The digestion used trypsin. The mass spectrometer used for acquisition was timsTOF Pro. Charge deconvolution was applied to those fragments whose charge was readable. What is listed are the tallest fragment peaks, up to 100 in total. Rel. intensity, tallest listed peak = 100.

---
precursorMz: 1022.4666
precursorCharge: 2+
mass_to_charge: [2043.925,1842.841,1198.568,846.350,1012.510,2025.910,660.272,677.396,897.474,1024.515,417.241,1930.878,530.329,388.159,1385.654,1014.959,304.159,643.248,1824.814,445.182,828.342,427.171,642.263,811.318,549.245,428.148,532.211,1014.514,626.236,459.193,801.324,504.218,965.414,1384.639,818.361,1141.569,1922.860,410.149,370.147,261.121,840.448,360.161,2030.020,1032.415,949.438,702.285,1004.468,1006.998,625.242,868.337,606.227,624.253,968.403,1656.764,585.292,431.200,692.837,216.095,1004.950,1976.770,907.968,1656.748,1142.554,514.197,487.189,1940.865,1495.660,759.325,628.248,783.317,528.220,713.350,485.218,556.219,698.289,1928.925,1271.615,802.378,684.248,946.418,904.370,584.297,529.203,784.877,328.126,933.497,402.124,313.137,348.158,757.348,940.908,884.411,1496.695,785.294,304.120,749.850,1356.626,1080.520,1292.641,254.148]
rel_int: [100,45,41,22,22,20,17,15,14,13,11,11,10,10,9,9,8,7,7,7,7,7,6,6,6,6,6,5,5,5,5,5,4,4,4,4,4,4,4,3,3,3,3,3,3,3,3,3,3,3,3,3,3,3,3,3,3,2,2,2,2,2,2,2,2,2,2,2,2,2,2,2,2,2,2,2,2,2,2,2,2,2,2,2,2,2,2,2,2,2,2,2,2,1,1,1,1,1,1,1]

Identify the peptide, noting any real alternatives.
NSWGSQWGEN[Deamidated]GYFLIER
Match confidence: almost certain

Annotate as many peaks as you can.
304.16 -> y2, 360.16 -> a3, 370.15 -> b3-H2O, 388.16 -> b3, 417.24 -> y3, 427.17 -> b4-H2O, 445.18 -> b4, 504.22 -> a5, 514.20 -> b5-H2O, 530.33 -> y4, 532.21 -> b5, 642.26 -> b6-H2O, 643.25 -> b6-NH3, 660.27 -> b6, 677.40 -> y5, 692.84 -> y11 2+, 818.36 -> a7, 828.34 -> b7-H2O, 840.45 -> y6, 846.35 -> b7, 897.47 -> y7, 1012.51 -> y8, 1032.42 -> b9, 1141.57 -> y9, 1198.57 -> y10, 1384.64 -> y11, 1495.66 -> y12-NH3, 1656.76 -> y14, 1824.81 -> y15-H2O, 1842.84 -> y15, 2043.93 -> parent

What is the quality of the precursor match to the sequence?
Using the theoretical m/z of 1022.4634, one obtains an error of +3.1 ppm.

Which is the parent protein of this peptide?
Pro-cathepsin H (Ctsh, P49935), residues 299 to 315.

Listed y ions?
y2, y3, y4, y5, y6, y7, y8, y9, y10, y11, y14 and y15.